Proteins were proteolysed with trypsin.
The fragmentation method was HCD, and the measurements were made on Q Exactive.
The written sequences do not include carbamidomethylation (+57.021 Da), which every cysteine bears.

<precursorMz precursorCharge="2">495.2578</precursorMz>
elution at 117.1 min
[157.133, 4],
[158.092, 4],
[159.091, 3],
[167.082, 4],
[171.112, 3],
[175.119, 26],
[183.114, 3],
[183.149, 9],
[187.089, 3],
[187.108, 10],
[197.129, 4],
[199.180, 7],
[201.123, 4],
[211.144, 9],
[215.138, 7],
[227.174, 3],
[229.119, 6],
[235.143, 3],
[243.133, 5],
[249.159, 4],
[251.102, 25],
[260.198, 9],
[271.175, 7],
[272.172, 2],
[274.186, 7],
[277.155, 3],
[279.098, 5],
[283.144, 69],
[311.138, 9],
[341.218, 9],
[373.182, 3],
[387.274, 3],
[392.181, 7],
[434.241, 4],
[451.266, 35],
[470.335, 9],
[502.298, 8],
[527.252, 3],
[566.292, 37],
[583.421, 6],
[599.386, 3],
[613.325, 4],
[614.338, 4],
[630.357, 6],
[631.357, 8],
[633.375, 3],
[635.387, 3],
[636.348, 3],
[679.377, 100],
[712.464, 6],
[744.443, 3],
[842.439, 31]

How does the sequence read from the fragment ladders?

The precursor m/z of 495.2578 at charge 2+ translates to a neutral mass of 988.501 Da.

Stepping through the y ions from the C-terminus, beginning from water plus a proton (19.018):
y1 175.119: +156.101 = R
y3 451.266: +276.147 = possibly L/I + Y
y4 566.292: +115.026 = D
y5 679.377: +113.085 = L/I
y6 842.439: +163.062 = Y
Step from the final y ion to the whole peptide (MH+): 147.07 = F

Putting the steps together: FYLD{276.147}R. This is not a full sequence. Leu and Ile weigh the same, so both are written L.

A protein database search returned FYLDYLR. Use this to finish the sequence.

Gap 276.147 -> YL (276.147)
The peptide's calculated mass is 988.502 Da.

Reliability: 0.99
What each peak is:
175.119  y1+
451.266  y3+
566.292  y4+
679.377  y5+
842.439  y6+
311.138  b2+
158.092  y1-NH3+
271.175  y2-NH3+
434.241  y3-NH3+
283.144  a2+
201.123  int LD-CO
229.119  int LD
249.159  int YL-CO
251.102  int DY-CO
277.155  int YL
279.098  int DY
392.181  int YLD